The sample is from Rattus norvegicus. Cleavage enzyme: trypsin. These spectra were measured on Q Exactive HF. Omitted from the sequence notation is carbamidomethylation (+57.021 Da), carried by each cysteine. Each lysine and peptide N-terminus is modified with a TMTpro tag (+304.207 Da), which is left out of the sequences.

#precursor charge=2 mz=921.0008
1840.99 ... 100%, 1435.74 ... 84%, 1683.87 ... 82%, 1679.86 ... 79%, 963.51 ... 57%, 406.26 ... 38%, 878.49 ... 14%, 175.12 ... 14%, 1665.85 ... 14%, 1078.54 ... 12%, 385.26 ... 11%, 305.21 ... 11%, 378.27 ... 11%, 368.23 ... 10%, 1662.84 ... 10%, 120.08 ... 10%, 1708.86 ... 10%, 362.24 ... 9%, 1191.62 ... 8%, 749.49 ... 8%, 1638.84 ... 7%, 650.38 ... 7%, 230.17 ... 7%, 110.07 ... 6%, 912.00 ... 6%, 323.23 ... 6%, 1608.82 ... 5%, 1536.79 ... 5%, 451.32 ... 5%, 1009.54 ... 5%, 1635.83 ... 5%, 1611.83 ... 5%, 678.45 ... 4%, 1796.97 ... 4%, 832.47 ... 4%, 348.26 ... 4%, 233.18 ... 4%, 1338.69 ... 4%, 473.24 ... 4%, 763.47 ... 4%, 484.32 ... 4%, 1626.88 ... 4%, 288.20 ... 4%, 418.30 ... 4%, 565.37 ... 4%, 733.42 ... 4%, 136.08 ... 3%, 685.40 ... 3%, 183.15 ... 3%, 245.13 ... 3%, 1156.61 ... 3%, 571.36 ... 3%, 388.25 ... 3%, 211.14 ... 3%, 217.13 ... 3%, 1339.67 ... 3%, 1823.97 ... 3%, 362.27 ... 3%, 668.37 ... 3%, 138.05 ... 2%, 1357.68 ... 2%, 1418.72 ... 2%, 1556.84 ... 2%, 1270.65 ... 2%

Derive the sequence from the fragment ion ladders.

Precursor m/z = 921.0008, charge = 2+, neutral mass = 1839.987 Da.

Beginning at water plus a proton (19.018), read the y ions from the C-terminus:
y1 175.12: +156.10 = R
y2 288.20: +113.08 = L/I
y3 385.26: +97.06 = P
y4 484.32: +99.06 = V
y5 571.36: +87.04 = S
y6 685.40: +114.04 = N
y7 832.47: +147.07 = F
y8 963.51: +131.04 = M
y9 1078.54: +115.03 = D
y10 1191.62: +113.08 = L/I
y11 1338.69: +147.07 = F
y12 1435.74: +97.05 = P
Last y ion to whole peptide (MH+): 405.25 = T with the terminal +304.21

In the b series, reading runs from the N-terminus and begins at a proton (1.007):
b1 406.26: +405.25 = T with the terminal +304.21
b3 650.38: +244.12 = tentatively F + P, or L/I + M, order unknown
b4 763.47: +113.09 = L/I
b5 878.49: +115.02 = D
b6 1009.54: +131.05 = M
b7 1156.61: +147.07 = F
b8 1270.65: +114.04 = N
b9 1357.68: +87.03 = S

The peptide TPFIDMFNSVPLR is the match, with a theoretical mass of 1839.988 Da. The masses do not tell L from I, so that choice is not read from the ladders.

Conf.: almost certain
Fragment matches: 175.12 = y1, 288.20 = y2, 385.26 = y3, 484.32 = y4, 571.36 = y5, 685.40 = y6, 832.47 = y7, 963.51 = y8, 1078.54 = y9, 1191.62 = y10, 1338.69 = y11, 1435.74 = y12, 406.26 = b1, 650.38 = b3, 763.47 = b4, 878.49 = b5, 1009.54 = b6, 1156.61 = b7, 1270.65 = b8, 1357.68 = b9, 368.23 = y3-NH3, 668.37 = y6-NH3, 1418.72 = y12-NH3, 1339.67 = b9-H2O, 378.27 = a1, 912.00 = prec-H2O^2, 1840.99 = prec, 183.15 = PL-CO internal, 211.14 = PL internal, 217.13 = PF-CO internal, 245.13 = PF internal, 473.24 = PFID internal, 120.08 = Imm-F, 305.21 = intact tag